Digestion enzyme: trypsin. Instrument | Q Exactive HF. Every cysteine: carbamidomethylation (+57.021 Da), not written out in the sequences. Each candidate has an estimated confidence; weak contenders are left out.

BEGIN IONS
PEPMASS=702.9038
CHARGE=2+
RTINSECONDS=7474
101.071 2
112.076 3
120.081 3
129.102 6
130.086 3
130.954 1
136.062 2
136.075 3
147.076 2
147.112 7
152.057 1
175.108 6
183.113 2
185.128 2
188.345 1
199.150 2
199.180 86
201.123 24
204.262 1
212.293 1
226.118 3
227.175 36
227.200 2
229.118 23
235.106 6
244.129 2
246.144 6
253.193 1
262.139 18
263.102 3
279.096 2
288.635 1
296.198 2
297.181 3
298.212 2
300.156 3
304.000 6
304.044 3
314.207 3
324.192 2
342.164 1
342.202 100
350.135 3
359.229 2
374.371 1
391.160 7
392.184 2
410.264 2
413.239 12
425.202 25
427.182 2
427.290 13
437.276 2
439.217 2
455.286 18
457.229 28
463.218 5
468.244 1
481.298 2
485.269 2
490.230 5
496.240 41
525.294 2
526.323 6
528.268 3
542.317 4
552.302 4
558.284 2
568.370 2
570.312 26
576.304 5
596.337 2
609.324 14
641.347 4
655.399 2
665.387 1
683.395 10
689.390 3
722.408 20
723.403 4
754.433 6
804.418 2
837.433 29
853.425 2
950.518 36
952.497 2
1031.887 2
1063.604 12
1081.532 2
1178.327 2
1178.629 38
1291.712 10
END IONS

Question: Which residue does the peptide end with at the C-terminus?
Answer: The residue is lysine (K).

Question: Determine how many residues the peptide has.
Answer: Number of residues: 12.

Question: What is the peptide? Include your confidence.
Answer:
  ILDIIDLIAYDK (99%)

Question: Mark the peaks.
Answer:
ion	m/z
y1-18	129.102
y1-17	130.086
imm(Y)	136.075
y1	147.112
int. IA	185.128
a2	199.180
int. LD-28	201.123
b2	227.175
int. LD	229.118
int. AY	235.106
y2-18	244.129
y2	262.139
int. YD	279.096
int. LIA	298.212
a3	314.207
b3-18	324.192
b3	342.202
int. AYD	350.135
int. DLIA	413.239
y3	425.202
a4	427.290
b4-18	437.276
b4	455.286
int. DIID	457.229
int. IAYD	463.218
y4	496.240
b5	568.370
y5	609.324
a6	655.399
b6-18	665.387
b6	683.395
y6	722.408
y7	837.433
y8	950.518
y9	1063.604
y10	1178.629
y11	1291.712

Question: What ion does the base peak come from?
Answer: The ion b3 accounts for m/z 342.202: the first 3 residues (ILD), charge 1+.

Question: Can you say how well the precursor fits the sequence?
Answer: The theoretical value, m/z 702.9029, yields a relative error of +1.3 ppm.

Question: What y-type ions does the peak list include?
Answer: y1, y2, y3, y4, y5, y6, y7, y8, y9, y10 and y11.